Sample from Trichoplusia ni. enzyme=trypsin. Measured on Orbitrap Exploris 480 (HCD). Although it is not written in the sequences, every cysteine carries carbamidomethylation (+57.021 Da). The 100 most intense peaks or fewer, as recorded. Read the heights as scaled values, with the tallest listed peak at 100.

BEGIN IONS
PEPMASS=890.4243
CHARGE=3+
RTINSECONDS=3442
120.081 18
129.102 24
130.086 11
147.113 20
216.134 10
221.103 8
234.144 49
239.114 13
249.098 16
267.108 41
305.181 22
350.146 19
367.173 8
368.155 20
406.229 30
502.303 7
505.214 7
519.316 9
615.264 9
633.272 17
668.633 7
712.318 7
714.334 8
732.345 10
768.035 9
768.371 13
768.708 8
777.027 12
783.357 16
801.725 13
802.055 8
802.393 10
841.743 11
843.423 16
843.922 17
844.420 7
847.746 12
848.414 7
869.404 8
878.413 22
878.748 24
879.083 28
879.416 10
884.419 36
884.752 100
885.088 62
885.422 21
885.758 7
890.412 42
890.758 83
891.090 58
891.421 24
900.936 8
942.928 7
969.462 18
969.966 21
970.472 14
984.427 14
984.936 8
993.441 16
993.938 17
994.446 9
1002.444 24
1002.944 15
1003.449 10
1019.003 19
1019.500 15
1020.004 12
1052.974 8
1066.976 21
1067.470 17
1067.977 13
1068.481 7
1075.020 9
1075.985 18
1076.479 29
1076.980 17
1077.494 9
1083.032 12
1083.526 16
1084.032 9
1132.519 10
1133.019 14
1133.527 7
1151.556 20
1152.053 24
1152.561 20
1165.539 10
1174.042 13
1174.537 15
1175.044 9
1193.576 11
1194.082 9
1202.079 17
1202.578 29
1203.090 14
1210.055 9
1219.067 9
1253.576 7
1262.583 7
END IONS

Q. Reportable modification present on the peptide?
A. Modifications to report: none.

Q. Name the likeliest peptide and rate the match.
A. EHTHQVHDMQLSRDGTMFITASK
Match confidence: very strong, 99%

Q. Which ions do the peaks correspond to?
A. 120.081 -> imm(F) | 129.102 -> y1-H2O | 130.086 -> y1-NH3 | 147.113 -> y1 | 216.134 -> y2-H2O | 234.144 -> y2 | 239.114 -> a2 | 249.098 -> b2-H2O | 267.108 -> b2 | 305.181 -> y3 | 350.146 -> b3-H2O | 367.173 -> int(THQ) | 368.155 -> b3 | 406.229 -> y4 | 505.214 -> b4 | 519.316 -> y5 | 615.264 -> b5-H2O | 633.272 -> b5 | 714.334 -> b6-H2O | 732.345 -> b6 | 768.035 -> y20 3+ | 768.371 -> y20 3+ isotope | 768.708 -> y20 3+ 2nd isotope | 801.725 -> y21 3+ | 802.055 -> y21 3+ isotope | 802.393 -> y21 3+ 2nd isotope | 843.423 -> y15 2+ | 843.922 -> y15 2+ isotope | 844.420 -> y15 2+ 2nd isotope | 869.404 -> b7 | 884.419 -> prec-H2O 3+ | 884.752 -> prec-NH3 3+ | 885.088 -> prec-NH3 3+ isotope | 885.422 -> prec-NH3 3+ 2nd isotope | 885.758 -> prec-NH3 3+ 3rd isotope | 900.936 -> y16 2+ | 969.462 -> y17 2+ | 969.966 -> y17 2+ isotope | 970.472 -> y17 2+ 2nd isotope | 984.427 -> b8 | 993.441 -> b17-H2O 2+ | 993.938 -> b17-H2O 2+ isotope | 994.446 -> b17-H2O 2+ 2nd isotope | 1002.444 -> b17 2+ | 1002.944 -> b17 2+ isotope | 1003.449 -> b17 2+ 2nd isotope | 1019.003 -> y18 2+ | 1019.500 -> y18 2+ isotope | 1020.004 -> y18 2+ 2nd isotope | 1066.976 -> b18-H2O 2+ | 1067.470 -> b18-H2O 2+ isotope | 1067.977 -> b18-H2O 2+ 2nd isotope | 1068.481 -> b18-H2O 2+ 3rd isotope | 1075.985 -> b18 2+ | 1076.479 -> b18 2+ isotope | 1076.980 -> b18 2+ 2nd isotope | 1083.032 -> y19 2+ | 1083.526 -> y19 2+ isotope | 1084.032 -> y19 2+ 2nd isotope | 1132.519 -> b19 2+ | 1133.019 -> b19 2+ isotope | 1133.527 -> b19 2+ 2nd isotope | 1151.556 -> y20 2+ | 1152.053 -> y20 2+ isotope | 1152.561 -> y20 2+ 2nd isotope | 1174.042 -> b20-H2O 2+ | 1174.537 -> b20-H2O 2+ isotope | 1175.044 -> b20-H2O 2+ 2nd isotope | 1193.576 -> y21-NH3 2+ | 1194.082 -> y21-NH3 2+ isotope | 1202.079 -> y21 2+ | 1202.578 -> y21 2+ isotope | 1210.055 -> b21-NH3 2+